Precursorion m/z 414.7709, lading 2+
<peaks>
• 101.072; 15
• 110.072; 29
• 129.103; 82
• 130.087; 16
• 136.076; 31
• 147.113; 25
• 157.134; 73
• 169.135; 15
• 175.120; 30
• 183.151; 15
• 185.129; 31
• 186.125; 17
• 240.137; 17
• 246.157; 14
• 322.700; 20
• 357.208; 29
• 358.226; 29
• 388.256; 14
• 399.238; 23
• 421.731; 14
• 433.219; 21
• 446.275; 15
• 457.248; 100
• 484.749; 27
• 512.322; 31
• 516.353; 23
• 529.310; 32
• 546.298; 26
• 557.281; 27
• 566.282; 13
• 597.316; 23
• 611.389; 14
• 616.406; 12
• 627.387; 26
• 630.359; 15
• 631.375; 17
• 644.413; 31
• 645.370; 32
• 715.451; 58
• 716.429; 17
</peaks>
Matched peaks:
  101.072 imm. Q
  129.103 y1-H2O
  130.087 y1-NH3
  147.113 y1
  157.134 a2
  185.129 b2
  358.226 y7++
  388.256 y4
  516.353 y5
  611.389 b6
  627.387 y6-NH3
  644.413 y6
  715.451 y7
Best hit: LAQKLGAK
Est. probability: 0.99
Calculated mass: 827.5229 Da
Error: +5.3 ppm
Intensity explained: 40%
Bond coverage: 6 of 7
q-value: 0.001
Measured neutral mass: 827.527 Da
Order taken from the database: L5-G6

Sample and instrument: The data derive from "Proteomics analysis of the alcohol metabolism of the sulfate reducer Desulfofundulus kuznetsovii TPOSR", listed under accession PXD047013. The biological source of the sample is Desulfofundulus sp. TPOSR. Conditions of this sample: strain: TPOSR (DSM 110707); genome: GCF_011393055.1; material: cells; treatment: lactate (20 mM) as electron donor; time: mid-exponential phase. Protease for the digest: trypsin. Fragment spectra were generated by HCD and measured on Orbitrap Exploris 480.